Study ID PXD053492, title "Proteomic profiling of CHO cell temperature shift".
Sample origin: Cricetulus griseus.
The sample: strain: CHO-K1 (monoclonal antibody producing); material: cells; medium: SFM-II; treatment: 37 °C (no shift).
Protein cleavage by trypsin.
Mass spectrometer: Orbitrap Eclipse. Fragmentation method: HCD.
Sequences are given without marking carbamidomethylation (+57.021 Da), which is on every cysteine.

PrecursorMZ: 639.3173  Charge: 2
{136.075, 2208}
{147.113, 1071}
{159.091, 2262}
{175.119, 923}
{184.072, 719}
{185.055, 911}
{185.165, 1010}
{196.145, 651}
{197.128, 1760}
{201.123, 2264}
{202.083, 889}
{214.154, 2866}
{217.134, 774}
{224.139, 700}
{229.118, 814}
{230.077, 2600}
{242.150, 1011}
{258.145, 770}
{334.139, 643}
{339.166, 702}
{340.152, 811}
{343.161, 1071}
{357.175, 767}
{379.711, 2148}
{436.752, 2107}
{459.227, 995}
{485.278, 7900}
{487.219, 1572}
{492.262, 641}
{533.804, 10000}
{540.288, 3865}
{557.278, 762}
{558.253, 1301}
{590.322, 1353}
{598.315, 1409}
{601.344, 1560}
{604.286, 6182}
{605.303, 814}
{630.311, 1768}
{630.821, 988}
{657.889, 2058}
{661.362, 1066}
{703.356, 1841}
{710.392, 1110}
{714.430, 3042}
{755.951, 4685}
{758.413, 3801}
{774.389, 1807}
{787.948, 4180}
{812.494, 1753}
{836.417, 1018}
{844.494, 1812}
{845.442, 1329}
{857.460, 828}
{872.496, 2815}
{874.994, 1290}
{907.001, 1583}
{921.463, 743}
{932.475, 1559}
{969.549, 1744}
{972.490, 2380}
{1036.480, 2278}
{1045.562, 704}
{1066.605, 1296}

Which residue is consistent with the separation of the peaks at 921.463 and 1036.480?
The gap comes to 115.017. The residue that fits is aspartate (D), residue mass 115.027.

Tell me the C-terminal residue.
R (arginine).

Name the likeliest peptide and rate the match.
QIDFAVPANM[Oxidation]R, probability 99%

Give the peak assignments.
175.119 -> y1, 214.154 -> a2, 224.139 -> b2-H2O, 242.150 -> b2, 334.139 -> DFA internal, 339.166 -> b3-H2O, 340.152 -> b3-NH3, 357.175 -> b3, 487.219 -> b4-NH3, 540.288 -> y5-CH4SO, 557.278 -> b5-H2O, 558.253 -> b5-NH3, 604.286 -> y5, 630.311 -> precursor-H2O²⁺, 703.356 -> y6, 710.392 -> y7-CH4SO, 774.389 -> y7, 857.460 -> y8-CH4SO, 921.463 -> y8, 972.490 -> y9-CH4SO, 1036.480 -> y9